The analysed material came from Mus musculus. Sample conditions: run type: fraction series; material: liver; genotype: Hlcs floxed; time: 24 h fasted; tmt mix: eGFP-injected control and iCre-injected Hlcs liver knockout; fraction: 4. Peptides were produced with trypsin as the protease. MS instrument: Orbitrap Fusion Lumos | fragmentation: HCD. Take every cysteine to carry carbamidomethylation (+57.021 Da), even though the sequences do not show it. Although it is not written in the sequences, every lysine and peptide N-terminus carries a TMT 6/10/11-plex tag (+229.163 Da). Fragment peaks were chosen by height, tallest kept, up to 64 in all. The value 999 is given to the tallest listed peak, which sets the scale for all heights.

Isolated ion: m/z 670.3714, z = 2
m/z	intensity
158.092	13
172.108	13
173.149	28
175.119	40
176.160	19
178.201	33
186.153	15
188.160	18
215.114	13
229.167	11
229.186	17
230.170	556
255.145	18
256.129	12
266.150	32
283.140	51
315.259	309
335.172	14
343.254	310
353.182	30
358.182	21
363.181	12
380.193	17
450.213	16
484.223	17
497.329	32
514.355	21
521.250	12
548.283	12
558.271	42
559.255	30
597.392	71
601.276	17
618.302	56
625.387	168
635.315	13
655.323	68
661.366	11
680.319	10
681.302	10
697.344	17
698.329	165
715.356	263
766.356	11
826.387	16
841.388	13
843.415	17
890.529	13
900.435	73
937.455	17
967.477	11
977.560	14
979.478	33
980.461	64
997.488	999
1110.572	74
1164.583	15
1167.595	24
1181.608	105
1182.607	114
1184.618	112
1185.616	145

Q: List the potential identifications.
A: LPGQPPASMGR
ID confidence: 99%
Could also be: none

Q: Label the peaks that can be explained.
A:
- y1, 175.12
- y3, 363.18
- y4, 450.21
- y5, 521.25
- y6, 618.30
- y7, 715.36
- y7 2+, 358.18
- y8, 843.42
- y9, 900.44
- y10, 997.49
- b1, 343.25
- b3, 497.33
- b4, 625.39
- b7, 890.53
- b8, 977.56
- y1-NH3, 158.09
- y2-NH3, 215.11
- y6-NH3, 601.28
- y7-H2O, 697.34
- y7-NH3, 698.33
- y8-NH3, 826.39
- y10-H2O, 979.48
- y10-NH3, 980.46
- a1, 315.26
- a4, 597.39
- prec-H2O 2+, 661.37
- internal-PAS, 256.13
- internal-PPA, 266.15
- internal-PGQ, 283.14
- internal-PPAS, 353.18
- internal-PGQP, 380.19
- internal-PPASM, 484.22
- internal-PGQPPA, 548.28
- intact tag, 230.17